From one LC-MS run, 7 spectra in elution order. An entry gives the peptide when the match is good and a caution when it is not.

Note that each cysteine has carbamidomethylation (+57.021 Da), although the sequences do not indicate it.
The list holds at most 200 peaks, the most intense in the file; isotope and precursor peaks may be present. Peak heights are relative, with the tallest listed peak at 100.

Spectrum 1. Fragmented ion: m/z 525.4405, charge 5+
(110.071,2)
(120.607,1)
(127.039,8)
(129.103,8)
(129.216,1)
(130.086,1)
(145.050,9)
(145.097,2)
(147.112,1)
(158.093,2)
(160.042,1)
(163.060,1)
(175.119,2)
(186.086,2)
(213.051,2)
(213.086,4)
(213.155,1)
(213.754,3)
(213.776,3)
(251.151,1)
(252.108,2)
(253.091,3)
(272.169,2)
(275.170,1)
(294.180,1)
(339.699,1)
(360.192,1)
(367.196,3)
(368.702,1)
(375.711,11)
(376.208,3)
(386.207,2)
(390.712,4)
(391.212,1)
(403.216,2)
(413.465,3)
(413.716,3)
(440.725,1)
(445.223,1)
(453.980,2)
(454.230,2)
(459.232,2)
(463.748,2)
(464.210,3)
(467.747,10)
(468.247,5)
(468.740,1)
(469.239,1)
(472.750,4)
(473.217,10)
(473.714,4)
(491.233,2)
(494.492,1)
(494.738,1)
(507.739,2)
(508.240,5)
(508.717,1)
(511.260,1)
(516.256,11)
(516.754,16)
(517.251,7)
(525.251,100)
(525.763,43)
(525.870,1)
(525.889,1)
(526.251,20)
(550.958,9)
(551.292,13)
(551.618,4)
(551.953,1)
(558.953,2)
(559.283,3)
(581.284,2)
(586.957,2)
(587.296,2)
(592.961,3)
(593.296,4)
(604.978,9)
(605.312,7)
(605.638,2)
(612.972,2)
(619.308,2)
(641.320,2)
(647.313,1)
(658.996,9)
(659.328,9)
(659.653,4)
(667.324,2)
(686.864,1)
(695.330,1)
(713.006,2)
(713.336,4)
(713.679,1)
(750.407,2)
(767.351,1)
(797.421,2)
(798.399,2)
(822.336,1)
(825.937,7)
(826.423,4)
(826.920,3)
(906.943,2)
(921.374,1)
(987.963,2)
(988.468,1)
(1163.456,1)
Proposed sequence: none found
Precursor neutral mass: 2622.166 Da

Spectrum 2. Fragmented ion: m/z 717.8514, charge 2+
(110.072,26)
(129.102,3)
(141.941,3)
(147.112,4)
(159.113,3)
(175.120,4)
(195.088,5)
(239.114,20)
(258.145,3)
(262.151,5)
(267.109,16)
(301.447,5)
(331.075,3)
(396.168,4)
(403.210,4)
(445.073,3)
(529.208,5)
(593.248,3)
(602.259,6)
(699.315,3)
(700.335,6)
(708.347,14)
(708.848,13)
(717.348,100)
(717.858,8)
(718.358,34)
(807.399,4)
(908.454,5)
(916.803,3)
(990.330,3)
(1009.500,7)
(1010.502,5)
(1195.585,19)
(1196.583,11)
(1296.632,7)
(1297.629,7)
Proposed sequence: no reliable match
Precursor neutral mass: 1433.688 Da

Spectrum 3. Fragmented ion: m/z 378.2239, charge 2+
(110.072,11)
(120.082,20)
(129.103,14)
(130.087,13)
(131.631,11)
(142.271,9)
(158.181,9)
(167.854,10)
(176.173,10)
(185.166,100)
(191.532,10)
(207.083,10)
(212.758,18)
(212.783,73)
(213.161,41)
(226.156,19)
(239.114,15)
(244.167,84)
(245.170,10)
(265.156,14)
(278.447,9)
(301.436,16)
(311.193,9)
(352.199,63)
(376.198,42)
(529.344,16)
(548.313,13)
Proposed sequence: unidentified
Precursor neutral mass: 754.433 Da

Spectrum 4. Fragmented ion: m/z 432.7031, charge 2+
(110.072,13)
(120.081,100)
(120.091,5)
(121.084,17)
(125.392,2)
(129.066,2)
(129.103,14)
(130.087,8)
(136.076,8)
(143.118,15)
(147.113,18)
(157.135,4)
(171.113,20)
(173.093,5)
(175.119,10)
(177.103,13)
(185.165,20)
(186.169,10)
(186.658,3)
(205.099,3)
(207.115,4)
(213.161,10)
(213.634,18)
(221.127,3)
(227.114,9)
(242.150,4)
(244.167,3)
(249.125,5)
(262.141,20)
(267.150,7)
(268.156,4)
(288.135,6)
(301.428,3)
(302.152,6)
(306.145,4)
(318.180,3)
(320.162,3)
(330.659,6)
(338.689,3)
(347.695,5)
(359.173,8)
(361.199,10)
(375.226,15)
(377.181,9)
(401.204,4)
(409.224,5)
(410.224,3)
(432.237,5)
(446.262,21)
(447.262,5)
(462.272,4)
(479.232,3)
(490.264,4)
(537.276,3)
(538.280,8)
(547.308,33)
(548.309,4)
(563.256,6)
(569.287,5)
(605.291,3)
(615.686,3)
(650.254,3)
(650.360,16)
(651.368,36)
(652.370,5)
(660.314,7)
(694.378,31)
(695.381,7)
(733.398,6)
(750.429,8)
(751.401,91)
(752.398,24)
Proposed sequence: not identified
Precursor neutral mass: 863.392 Da
Seems to contain ions of: LGFTALDK (2+, m/z 432.74): 147.113 = y1, 171.113 = b2, 262.141 = y2, 318.180 = b3, 375.226 = y3, 446.262 = y4, 490.264 = b5, 547.308 = y5, 694.378 = y6, 751.401 = y7

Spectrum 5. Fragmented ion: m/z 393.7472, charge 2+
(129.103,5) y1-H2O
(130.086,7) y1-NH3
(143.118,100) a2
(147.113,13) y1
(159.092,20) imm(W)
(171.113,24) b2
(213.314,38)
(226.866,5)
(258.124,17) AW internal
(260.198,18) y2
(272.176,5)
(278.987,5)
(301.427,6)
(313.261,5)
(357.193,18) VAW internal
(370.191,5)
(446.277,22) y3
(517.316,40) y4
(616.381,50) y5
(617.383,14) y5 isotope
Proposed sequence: GLVAWLK (prob. 0.90)
Modifications: none
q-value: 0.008
Species: Danio rerio
Precursor neutral mass: 785.480 Da
Order taken from the database: G1-L2

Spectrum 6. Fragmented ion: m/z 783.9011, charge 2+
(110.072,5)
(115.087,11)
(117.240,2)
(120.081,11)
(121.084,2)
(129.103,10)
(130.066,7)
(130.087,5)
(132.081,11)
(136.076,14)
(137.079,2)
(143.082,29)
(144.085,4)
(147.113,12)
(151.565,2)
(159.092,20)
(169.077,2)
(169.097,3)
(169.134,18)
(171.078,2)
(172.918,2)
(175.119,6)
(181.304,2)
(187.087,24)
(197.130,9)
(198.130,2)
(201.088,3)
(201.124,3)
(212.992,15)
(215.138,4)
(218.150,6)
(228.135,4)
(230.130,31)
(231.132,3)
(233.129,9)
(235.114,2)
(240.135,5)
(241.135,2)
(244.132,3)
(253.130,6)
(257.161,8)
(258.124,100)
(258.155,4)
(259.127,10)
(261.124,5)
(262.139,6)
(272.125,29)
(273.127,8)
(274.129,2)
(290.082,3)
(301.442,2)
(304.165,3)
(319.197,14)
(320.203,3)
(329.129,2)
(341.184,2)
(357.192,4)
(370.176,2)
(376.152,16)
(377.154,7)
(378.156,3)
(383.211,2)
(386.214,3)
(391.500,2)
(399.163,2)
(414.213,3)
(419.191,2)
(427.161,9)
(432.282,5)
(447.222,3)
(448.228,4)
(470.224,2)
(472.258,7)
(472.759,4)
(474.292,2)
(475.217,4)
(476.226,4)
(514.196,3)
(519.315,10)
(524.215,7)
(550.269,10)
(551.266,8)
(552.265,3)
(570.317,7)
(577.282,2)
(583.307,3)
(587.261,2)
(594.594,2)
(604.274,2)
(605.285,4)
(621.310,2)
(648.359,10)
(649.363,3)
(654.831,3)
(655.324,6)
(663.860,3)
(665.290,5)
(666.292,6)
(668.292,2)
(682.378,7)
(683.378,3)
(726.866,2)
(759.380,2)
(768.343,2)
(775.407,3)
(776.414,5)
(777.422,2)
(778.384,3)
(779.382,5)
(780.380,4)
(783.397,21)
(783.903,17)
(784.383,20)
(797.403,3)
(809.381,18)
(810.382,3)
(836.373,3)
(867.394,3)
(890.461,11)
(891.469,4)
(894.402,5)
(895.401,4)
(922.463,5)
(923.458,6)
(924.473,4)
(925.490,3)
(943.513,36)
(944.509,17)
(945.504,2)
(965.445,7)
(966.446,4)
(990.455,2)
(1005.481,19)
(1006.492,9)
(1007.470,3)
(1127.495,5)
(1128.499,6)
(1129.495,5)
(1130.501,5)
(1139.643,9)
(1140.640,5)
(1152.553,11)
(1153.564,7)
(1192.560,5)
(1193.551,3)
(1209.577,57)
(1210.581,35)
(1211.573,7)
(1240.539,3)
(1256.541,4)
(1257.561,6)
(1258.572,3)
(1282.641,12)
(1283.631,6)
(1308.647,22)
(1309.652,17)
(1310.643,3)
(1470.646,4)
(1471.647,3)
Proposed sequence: no reliable match
Precursor neutral mass: 1565.788 Da
Seems to contain ions of: AWVGFDNQESITAK (2+, m/z 783.38): 147.113 = y1, 218.150 = y2, 258.124 = b2, 319.197 = y3, 357.192 = b3, 414.213 = b4, 432.282 = y4, 519.315 = y5, 648.359 = y6, 776.414 = y7, 890.461 = y8, 1005.481 = y9, 1152.553 = y10, 1209.577 = y11, 1308.647 = y12

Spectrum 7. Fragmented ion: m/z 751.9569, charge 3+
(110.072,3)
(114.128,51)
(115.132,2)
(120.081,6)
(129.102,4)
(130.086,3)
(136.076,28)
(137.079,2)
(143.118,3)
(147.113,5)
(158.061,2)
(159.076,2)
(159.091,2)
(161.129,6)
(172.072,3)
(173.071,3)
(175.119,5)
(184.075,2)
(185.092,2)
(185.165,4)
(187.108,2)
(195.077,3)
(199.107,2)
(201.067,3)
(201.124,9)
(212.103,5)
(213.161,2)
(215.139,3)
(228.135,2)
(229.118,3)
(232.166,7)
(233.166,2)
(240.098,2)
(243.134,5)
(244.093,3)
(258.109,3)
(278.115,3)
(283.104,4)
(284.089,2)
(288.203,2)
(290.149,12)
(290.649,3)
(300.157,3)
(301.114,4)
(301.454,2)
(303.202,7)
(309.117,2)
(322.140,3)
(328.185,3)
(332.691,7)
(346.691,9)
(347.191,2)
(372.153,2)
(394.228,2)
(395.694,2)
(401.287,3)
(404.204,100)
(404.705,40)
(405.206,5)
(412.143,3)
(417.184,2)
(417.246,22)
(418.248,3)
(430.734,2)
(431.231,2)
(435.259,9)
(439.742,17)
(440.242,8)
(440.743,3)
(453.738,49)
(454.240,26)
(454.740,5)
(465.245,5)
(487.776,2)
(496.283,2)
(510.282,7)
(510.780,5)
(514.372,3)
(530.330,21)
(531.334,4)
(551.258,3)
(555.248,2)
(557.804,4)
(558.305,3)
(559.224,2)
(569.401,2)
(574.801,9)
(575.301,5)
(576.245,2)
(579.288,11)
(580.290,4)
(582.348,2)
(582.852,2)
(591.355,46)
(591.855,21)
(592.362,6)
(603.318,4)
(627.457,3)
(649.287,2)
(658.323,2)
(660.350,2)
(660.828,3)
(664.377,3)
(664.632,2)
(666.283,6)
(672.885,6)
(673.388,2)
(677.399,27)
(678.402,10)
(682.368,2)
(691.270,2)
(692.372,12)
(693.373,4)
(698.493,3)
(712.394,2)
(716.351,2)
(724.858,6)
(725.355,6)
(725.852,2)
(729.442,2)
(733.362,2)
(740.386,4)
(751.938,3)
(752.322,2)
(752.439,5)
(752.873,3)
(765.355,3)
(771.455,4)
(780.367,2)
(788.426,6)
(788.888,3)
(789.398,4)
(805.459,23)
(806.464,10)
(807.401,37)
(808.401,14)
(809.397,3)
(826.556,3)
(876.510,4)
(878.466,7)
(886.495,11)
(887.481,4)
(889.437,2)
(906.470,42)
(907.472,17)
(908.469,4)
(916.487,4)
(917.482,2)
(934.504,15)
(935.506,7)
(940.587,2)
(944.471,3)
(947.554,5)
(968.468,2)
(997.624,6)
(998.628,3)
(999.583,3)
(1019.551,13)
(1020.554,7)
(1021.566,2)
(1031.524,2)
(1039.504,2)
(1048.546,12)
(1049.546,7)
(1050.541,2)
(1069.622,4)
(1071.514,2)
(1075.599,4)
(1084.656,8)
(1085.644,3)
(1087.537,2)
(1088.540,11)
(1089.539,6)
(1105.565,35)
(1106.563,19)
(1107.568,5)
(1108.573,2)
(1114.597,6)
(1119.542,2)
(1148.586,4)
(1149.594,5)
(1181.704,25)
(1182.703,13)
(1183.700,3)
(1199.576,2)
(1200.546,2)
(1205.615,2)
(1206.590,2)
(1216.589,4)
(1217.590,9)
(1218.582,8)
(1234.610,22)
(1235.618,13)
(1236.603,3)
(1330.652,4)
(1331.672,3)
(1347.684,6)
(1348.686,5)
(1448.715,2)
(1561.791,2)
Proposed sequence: not identified
Precursor neutral mass: 2252.849 Da

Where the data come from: Species sampled: Danio rerio. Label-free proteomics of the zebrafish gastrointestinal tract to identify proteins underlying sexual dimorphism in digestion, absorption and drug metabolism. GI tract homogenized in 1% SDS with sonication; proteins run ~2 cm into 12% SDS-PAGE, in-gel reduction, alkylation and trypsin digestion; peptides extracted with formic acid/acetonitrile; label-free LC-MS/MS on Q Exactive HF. Conditions of this sample: material: gastrointestinal tract. enzyme=trypsin. Fragmentation was carried out by HCD, with Q Exactive HF as the instrument.